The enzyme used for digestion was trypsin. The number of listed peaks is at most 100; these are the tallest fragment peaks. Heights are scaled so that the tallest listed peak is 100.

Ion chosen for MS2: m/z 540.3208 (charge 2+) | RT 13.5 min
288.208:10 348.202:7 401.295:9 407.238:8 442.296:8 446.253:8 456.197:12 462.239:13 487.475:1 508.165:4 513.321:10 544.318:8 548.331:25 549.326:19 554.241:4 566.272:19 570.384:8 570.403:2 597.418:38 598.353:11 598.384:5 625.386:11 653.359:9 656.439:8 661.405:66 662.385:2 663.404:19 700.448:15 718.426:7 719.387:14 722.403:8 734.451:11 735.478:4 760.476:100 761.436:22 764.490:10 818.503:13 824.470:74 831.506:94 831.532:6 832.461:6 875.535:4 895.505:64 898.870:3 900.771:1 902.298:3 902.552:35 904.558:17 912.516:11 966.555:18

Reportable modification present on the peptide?
Yes, record oxidation on M6.

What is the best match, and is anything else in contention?
1. LAAYLM[Oxidation]LIR - 99%

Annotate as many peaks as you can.
288.208 [y2], 401.295 [y3], 548.331 [y4], 597.418 [y5-64], 661.405 [y5], 760.476 [y6-64], 824.470 [y6], 895.505 [y7], 902.552 [y8-64], 966.555 [y8]

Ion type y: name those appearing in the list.
y2, y3, y4, y5, y6, y7 and y8.